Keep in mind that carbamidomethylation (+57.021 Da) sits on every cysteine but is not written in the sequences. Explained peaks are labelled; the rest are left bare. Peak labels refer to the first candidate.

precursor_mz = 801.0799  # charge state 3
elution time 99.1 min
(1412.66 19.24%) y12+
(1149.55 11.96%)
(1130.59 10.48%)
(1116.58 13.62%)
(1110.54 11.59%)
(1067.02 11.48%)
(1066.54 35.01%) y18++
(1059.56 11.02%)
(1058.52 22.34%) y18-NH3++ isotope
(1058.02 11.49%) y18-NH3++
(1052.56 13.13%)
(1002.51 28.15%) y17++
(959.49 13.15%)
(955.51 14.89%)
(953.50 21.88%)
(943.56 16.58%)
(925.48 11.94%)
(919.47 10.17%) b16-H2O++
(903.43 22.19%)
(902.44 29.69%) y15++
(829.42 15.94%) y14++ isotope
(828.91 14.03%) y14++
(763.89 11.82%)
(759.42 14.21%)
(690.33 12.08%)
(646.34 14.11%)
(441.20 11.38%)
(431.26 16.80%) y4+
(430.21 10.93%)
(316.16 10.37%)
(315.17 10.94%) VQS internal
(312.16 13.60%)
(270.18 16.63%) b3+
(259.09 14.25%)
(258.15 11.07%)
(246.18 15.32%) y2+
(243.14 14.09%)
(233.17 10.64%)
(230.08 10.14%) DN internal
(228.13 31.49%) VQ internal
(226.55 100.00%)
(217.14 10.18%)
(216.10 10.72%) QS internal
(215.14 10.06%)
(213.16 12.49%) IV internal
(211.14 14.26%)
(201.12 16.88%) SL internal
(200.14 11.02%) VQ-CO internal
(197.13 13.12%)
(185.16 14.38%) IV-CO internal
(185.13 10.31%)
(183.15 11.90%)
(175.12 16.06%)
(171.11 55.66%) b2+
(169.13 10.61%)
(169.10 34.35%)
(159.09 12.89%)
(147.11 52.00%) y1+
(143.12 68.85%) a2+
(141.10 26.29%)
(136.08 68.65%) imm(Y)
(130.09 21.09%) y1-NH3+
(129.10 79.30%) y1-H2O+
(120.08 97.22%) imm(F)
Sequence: GIVQSLFMLGDFDRYIDNAVK
ID confidence: highly likely, 90%
Mods: none
Molecular formula: C109H169N27O32S
Bond coverage: 9 of 20
Order not shown by the fragments: G1-I2, S5-L6, M8-L9, G10-D17, N18-A19

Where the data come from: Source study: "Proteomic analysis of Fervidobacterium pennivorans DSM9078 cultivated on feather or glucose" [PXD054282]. Sampled organism(s): Fervidobacterium pennivorans DSM 9078. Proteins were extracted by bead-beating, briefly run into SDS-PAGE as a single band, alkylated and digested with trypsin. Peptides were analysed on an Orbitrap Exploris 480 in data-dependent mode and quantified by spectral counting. Digested with trypsin. Analysis was carried out on Orbitrap Exploris 480.